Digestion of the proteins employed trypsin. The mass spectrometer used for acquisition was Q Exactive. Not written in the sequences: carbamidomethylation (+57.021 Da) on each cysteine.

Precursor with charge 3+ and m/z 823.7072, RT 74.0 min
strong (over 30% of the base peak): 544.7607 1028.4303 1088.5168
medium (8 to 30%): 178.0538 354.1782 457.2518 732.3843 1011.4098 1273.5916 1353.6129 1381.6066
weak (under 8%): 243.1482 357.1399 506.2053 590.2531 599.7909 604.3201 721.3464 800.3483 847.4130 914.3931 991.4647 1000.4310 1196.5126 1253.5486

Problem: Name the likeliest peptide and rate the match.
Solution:
  NRDWNNNNPAGQPGSDQFPQGR (confidence 99%)

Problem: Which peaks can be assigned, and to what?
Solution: [(354.1782, "internal-PAGQ"), (357.1399, "internal-PGSD"), (457.2518, "y4"), (506.2053, "b8-17^2+"), (544.7607, "y10^2+"), (590.2531, "b10-17^2+"), (599.7909, "y11-18^2+"), (604.3201, "y5"), (721.3464, "y14^2+"), (732.3843, "y6"), (800.3483, "b6"), (847.4130, "y7"), (914.3931, "b7"), (991.4647, "y9"), (1011.4098, "b8-17"), (1028.4303, "b8"), (1088.5168, "y10"), (1196.5126, "b10"), (1253.5486, "b11"), (1273.5916, "y12"), (1353.6129, "a12"), (1381.6066, "b12")]

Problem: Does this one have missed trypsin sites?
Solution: The number of missed sites is 1: after R2.

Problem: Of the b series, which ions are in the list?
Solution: b6, b7, b8, b10, b11 and b12.

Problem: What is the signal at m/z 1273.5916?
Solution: Ion y12 is the peak at m/z 1273.5916: the last 12 residues (GQPGSDQFPQGR), charge 1+.